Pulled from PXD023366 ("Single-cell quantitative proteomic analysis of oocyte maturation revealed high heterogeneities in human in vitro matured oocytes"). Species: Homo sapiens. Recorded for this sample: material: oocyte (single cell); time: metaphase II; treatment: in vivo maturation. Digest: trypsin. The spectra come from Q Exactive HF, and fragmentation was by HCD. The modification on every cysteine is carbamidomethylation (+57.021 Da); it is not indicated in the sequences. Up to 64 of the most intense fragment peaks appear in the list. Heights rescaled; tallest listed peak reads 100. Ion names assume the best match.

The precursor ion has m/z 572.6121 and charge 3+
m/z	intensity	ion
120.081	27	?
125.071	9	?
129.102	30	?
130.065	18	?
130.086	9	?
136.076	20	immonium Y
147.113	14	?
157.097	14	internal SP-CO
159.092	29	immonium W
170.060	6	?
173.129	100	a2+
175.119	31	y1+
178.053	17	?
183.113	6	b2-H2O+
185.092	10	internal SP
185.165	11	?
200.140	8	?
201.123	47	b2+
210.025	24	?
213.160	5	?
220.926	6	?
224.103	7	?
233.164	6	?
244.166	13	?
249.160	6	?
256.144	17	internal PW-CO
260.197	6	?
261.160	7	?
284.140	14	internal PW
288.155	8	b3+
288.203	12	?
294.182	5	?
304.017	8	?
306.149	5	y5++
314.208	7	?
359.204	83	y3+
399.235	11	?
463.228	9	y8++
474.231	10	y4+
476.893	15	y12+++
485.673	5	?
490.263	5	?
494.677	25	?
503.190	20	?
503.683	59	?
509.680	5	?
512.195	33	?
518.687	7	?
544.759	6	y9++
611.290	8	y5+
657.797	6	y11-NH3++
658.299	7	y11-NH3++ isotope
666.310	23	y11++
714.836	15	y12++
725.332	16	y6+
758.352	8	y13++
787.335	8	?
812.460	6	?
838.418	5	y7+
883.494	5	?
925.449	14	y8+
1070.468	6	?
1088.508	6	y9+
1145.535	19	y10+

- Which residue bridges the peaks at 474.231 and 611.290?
  It works out to 137.059, which fits histidine (H) (residue mass 137.059).

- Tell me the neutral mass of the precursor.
  Mass (neutral) 1714.814 Da, computed as (m/z − 1.00728) × 3.

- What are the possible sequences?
  SLSPWGYSINHDPSR (almost certain)